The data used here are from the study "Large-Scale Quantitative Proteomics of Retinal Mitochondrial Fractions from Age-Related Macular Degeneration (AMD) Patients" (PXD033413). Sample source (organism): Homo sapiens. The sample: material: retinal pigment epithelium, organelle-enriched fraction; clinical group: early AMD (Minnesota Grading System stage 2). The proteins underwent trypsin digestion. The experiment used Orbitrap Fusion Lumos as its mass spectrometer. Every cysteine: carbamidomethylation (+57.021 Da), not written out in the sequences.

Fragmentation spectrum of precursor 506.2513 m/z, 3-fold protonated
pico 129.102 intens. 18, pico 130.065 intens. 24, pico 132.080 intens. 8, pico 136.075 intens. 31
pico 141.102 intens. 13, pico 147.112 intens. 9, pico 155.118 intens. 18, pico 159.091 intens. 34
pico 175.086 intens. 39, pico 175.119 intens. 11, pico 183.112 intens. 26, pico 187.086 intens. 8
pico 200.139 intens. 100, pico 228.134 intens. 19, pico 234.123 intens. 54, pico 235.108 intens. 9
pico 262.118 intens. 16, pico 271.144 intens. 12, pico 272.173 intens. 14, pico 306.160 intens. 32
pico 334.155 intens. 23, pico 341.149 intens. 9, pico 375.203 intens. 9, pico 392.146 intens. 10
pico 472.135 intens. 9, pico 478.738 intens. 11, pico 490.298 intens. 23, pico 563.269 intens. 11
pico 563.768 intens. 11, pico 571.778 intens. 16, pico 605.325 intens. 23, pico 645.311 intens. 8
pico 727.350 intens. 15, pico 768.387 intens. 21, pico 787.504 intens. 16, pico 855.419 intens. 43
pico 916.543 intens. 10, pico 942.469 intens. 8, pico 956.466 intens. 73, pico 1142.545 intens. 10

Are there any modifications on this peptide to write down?
No, there is none to report.

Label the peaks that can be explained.
ion	m/z
y1	147.11
y4	490.30
y5	605.33
y6	768.39
y7	855.42
y8	956.47
y8²⁺	478.74
y9	1142.55
y9²⁺	571.78
y10²⁺	645.31
b2	228.13
b3	375.20
y1-H2O	129.10
y9-NH3²⁺	563.27
a2	200.14
int. FW-CO	306.16
int. FW	334.16
imm Y	136.08
imm W	159.09
y9-NH3²⁺ 13C	563.77

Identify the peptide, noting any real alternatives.
NLFWTSYDTNKK [99%]